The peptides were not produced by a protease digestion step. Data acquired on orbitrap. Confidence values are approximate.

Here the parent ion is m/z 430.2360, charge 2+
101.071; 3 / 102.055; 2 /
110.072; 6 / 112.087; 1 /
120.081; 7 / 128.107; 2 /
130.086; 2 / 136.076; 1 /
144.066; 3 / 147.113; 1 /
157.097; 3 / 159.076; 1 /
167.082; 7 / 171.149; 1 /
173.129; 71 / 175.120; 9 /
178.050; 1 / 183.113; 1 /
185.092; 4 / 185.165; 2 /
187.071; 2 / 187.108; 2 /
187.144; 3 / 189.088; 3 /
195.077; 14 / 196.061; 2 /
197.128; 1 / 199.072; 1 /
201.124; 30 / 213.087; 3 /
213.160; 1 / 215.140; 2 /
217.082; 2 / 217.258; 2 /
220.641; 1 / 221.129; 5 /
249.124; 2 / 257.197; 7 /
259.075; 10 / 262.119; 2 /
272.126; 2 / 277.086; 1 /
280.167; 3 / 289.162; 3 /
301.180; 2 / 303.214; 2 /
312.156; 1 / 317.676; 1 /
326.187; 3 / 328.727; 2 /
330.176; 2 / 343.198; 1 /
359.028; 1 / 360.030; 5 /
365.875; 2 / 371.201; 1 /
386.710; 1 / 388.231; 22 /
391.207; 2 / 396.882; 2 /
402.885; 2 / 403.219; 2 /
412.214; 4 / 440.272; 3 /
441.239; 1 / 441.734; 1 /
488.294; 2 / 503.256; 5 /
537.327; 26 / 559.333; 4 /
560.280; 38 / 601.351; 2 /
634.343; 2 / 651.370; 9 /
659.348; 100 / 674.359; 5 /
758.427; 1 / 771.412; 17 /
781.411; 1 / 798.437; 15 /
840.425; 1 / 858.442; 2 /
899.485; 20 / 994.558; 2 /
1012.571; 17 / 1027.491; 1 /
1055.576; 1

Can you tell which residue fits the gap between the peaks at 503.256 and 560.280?
The residue matching the gap of 57.024 is glycine (G), residue mass 57.021.

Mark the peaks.
175.12: y1 +R, 289.16: y3 +GG, 388.23: y4 +V, 503.26: y5 +D, 560.28: y6 +G, 659.35: y7 +V, 330.18: y7²⁺, 201.12: b2 +TV, 371.20: y4-NH3, 183.11: b2-H2O, 173.13: a2, 157.10: int(VG), 272.13: int(VGD), 112.09: immonium R-NH3

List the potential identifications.
TVVGDVGGR
Chance of being right: 0.99
Another precursor seems to contribute: EM(+15.99)LTFNPHKR [z=3] - 277.09: b2, 303.21: y2, 440.27: y3, 537.33: y4, 651.37: y5, 798.44: y6, 899.49: y7, 1012.57: y8